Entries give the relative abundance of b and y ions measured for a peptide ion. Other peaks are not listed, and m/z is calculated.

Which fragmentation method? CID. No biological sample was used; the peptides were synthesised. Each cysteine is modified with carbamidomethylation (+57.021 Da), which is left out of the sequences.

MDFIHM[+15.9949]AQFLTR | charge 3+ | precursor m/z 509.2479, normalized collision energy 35
175.1190 | 1 <y1>
247.0747 | 12 <b2>
268.6632 | 1 <y4++>
276.1666 | 4 <y2>
389.2507 | 10 <y3>
394.1431 | 6 <b3>
396.1644 | 1 <b6++>
431.6830 | 4 <b7++>
441.7287 | 3 <y7++>
495.7122 | 12 <b8++>
536.3191 | 26 <y4>
566.8002 | 17 <y9++>
569.2465 | 6 <b9++>
625.7885 | 3 <b10++>
640.3344 | 87 <y10++>
644.2861 | 1 <b5>
664.3777 | 5 <y5>
697.8479 | 100 <y11++>
735.4148 | 3 <y6>
862.3586 | 2 <b7>
882.4502 | 2 <y7>
990.4172 | 2 <b8>

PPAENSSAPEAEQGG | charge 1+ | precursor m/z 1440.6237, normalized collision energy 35
509.2354 | 33 <b5>
596.2675 | 31 <b6>
683.2995 | 17 <b7>
687.2944 | 97 <y7>
754.3366 | 100 <b8>
758.3315 | 28 <y8>
845.3635 | 7 <y9>
851.3893 | 8 <b9>
932.3956 | 16 <y10>
980.4319 | 51 <b10>
1046.4385 | 14 <y11>
1051.4691 | 26 <b11>
1175.4811 | 3 <y12>
1180.5117 | 97 <b12>
1246.5182 | 14 <y13>
1308.5702 | 62 <b13>
1343.5709 | 31 <y14>
1365.5917 | 19 <b14>

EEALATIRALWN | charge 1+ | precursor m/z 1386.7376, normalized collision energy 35
659.3624 | 1 <y5>
873.4941 | 1 <y7>
884.4836 | 20 <b8>
944.5312 | 3 <y8>
955.5208 | 4 <b9>
1068.6047 | 20 <b10>
1128.6523 | 64 <y10>
1254.6841 | 100 <b11>
1257.6949 | 43 <y11>

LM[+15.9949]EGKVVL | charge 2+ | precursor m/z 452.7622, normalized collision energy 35
132.1019 | 8 <y1>
231.1703 | 14 <y2>
261.1267 | 27 <b2>
337.6807 | 6 <b6++>
387.2149 | 100 <b7++>
390.1693 | 13 <b3>
396.2202 | 32 <y7++>
515.3552 | 22 <y5>
575.2858 | 14 <b5>
644.3978 | 90 <y6>
674.3542 | 43 <b6>
773.4226 | 81 <b7>
791.4332 | 10 <y7>

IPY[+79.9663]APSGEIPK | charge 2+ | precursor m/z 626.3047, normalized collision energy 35
244.1656 | 10 <y2>
357.2496 | 3 <y3>
454.1738 | 3 <b3>
525.2109 | 6 <b4>
569.7626 | 100 <y10++>
727.3985 | 9 <y7>
798.4356 | 5 <y8>
895.3597 | 10 <b8>
1008.4438 | 19 <b9>
1041.4652 | 8 <y9>
1138.5181 | 3 <y10>

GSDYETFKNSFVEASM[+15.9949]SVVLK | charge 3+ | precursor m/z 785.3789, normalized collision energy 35
229.6705 | 1 <y4++>
260.1969 | 20 <y2>
346.7042 | 2 <y6++>
359.2653 | 27 <y3>
390.2202 | 5 <y7++>
423.1510 | 2 <b4>
425.7388 | 3 <y8++>
458.3337 | 24 <y4>
464.7060 | 3 <b8++>
490.2601 | 11 <y9++>
521.7274 | 7 <b9++>
539.7943 | 20 <y10++>
545.3657 | 21 <y5>
552.1936 | 16 <b5>
565.2435 | 8 <b10++>
613.3285 | 8 <y11++>
638.7776 | 18 <b11++>
653.2413 | 10 <b6>
688.3119 | 45 <b12++>
692.4011 | 69 <y6>
713.8660 | 13 <y13++>
752.8332 | 41 <b13++>
777.9135 | 3 <y14++>
779.4332 | 19 <y7>
800.3098 | 11 <b7>
831.8677 | 7 <b15++>
850.4703 | 58 <y8>
851.4476 | 34 <y15++>
901.9715 | 21 <y16++>
905.3854 | 18 <b16++>
928.4047 | 14 <b8>
948.9014 | 38 <b17++>
966.4928 | 4 <y17++>
979.5129 | 69 <y9>
998.4357 | 56 <b18++>
1042.4476 | 7 <b9>
1047.9698 | 89 <b19++>
1078.5813 | 37 <y10>
1104.5120 | 100 <b20++>
1105.5380 | 46 <y19++>
1129.4796 | 8 <b10>
1149.0540 | 4 <y20++>
1225.6497 | 4 <y11>
1276.5481 | 14 <b11>
1375.6165 | 13 <b12>
1504.6591 | 5 <b13>

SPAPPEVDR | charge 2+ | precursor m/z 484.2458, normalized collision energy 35
175.1190 | 2 <y1>
185.0921 | 12 <b2>
256.1292 | 22 <b3>
308.1585 | 5 <y5++>
353.1819 | 3 <b4>
356.6848 | 100 <y6++>
389.2143 | 2 <y3>
392.2034 | 41 <y7++>
440.7298 | 18 <y8++>
518.2569 | 1 <y4>
579.2773 | 1 <b6>
615.3097 | 29 <y5>
712.3624 | 60 <y6>
783.3995 | 16 <y7>
793.3727 | 2 <b8>

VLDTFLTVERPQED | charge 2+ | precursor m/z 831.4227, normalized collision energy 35
263.0874 | 3 <y2>
328.1867 | 3 <b3>
391.1460 | 2 <y3>
429.2344 | 3 <b4>
436.7090 | 1 <y7++>
487.2329 | 1 <y8++>
488.1987 | 73 <y4>
576.3028 | 14 <b5>
587.8270 | 4 <b10++>
617.3091 | 2 <y10++>
636.3533 | 2 <b11++>
644.2998 | 67 <y5>
667.8329 | 4 <y11++>
689.3868 | 22 <b6>
700.3826 | 15 <b12++>
725.3464 | 8 <y12++>
764.9039 | 33 <b13++>
773.3424 | 80 <y6>
781.8885 | 9 <y13++>
790.4345 | 18 <b7>
872.4108 | 42 <y7>
889.5029 | 18 <b8>
973.4585 | 43 <y8>
1018.5455 | 22 <b9>
1086.5426 | 27 <y9>
1174.6466 | 100 <b10>
1233.6110 | 5 <y10>
1271.6995 | 2 <b11>
1334.6587 | 2 <y11>
1399.7579 | 8 <b12>
1449.6857 | 3 <y12>

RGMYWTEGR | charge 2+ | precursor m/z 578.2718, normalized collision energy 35
175.1190 | 2 <y1>
232.1404 | 56 <y2>
345.1703 | 2 <b3>
361.1830 | 2 <y3>
462.2307 | 4 <y4>
508.2337 | 10 <b4>
648.3100 | 8 <y5>
694.3130 | 12 <b5>
795.3607 | 13 <b6>
811.3734 | 8 <y6>
924.4033 | 100 <b7>
942.4138 | 6 <y7>
981.4247 | 15 <b8>
999.4353 | 27 <y8>